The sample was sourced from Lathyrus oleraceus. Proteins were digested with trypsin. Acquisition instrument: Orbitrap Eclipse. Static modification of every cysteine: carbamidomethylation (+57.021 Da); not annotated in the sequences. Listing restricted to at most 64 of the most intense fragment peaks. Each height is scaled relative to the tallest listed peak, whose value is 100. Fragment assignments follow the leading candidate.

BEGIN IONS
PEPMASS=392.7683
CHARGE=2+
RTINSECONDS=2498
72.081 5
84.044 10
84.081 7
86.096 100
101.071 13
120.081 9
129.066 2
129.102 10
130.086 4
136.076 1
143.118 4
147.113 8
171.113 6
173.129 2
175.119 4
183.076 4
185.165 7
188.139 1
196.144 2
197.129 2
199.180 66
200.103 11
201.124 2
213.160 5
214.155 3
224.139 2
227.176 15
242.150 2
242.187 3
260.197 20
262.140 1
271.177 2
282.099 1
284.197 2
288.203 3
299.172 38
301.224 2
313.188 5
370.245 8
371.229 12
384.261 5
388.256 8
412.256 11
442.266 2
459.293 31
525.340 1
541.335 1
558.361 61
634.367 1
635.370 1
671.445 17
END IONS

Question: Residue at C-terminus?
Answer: K, lysine.

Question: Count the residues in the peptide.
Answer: Residue count: 7.

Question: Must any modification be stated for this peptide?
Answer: No reportable modification.

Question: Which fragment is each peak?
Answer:
mz,ion
147.113,y1
260.197,y2
388.256,y3
459.293,y4
558.361,y5
671.445,y6
227.176,b2
525.340,b5
129.102,y1-H2O
130.086,y1-NH3
242.187,y2-H2O
370.245,y3-H2O
371.229,y3-NH3
442.266,y4-NH3
541.335,y5-NH3
199.180,a2
143.118,int(VA-CO)
171.113,int(VA)
185.165,int(LV-CO)
200.103,int(AQ)
213.160,int(LV)
214.155,int(QI-CO)
242.150,int(QI)
284.197,int(LVA)
299.172,int(VAQ)
313.188,int(AQI)
412.256,int(LVAQ)
72.081,V immonium
84.044,Q-NH3 immonium
84.081,K-NH3 immonium
86.096,L/I immonium
101.071,Q immonium

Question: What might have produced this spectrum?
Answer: {"LLVAQIK": 0.99}

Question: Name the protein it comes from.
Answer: Chloroplast lumen common family protein (KIW84_031785, A0A9D5B0S9, Pisum sativum), residues 264 to 270; number of other genes with the same peptide: 1.

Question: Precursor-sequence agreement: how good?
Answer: Referenced to the computed m/z of 392.7682, the error is +0.3 ppm.

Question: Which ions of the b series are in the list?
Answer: b2 and b5.